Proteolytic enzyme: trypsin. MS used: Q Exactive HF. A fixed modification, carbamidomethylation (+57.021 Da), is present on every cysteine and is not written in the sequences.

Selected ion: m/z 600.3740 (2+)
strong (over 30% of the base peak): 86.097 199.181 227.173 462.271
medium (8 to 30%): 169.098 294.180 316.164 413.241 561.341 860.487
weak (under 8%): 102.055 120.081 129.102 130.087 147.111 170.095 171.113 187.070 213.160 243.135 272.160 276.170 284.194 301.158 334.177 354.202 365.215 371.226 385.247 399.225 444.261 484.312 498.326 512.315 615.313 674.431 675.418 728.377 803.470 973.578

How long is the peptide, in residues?
The peptide has 11 residues.

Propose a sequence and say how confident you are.
LILGEIVPAFK (very strong)

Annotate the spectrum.
86.097 → imm(L/I)
102.055 → imm(E)
120.081 → imm(F)
129.102 → y1-18
130.087 → y1-17
147.111 → y1
169.098 → int PA
171.113 → int LG
187.070 → int GE
199.181 → a2
213.160 → int IV
227.173 → b2
243.135 → int EI
276.170 → y2-18
284.194 → int ILG
294.180 → y2
316.164 → int PAF
365.215 → y3
399.225 → int GEIV
413.241 → int ILGE
444.261 → y4-18
462.271 → y4
561.341 → y5
674.431 → y6
803.470 → y7
860.487 → y8
973.578 → y9

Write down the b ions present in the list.
b2.